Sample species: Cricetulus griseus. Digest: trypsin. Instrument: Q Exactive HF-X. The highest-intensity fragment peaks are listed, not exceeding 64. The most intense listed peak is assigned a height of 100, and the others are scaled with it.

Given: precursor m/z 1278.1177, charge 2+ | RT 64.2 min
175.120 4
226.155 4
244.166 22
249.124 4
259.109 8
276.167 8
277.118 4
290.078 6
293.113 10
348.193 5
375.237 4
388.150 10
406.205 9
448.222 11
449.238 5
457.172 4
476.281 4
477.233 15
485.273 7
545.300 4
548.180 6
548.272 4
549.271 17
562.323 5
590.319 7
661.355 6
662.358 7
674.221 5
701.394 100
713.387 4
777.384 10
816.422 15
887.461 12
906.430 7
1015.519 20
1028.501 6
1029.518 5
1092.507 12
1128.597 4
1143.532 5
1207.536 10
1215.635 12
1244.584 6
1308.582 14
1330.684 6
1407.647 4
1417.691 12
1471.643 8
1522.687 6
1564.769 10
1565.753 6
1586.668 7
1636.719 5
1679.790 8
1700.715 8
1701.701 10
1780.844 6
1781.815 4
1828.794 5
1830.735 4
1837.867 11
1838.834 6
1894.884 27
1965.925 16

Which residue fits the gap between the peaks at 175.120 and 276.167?
Peak-to-peak difference 101.047; matches threonine (T), residue mass 101.048.

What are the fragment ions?
y1 +R at 175.120, y2 +T at 276.167, y3 +V at 375.237, y4 +T at 476.281, y6 +PQ at 701.394, y7 +D at 816.422, y8 +A at 887.461, y9 +Q at 1015.519, y10 +I at 1128.597, y11 +S at 1215.635, y13 +SD at 1417.691, y14 +F at 1564.769, y15 +N(+0.98) at 1679.790, y16 +T at 1780.844, y17 +G at 1837.867, y18 +G at 1894.884, y19 +A at 1965.925, b3 +ALY at 348.193, b4 +E at 477.233, b5 +L at 590.319, b6 +A at 661.355, b15-H2O at 1522.687, a4 at 449.238, a5 at 562.323, internal YE at 293.113

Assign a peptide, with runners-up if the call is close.
ALYELAGGTN(+0.98)FSDSIQADPQTVTR (confidence 95%)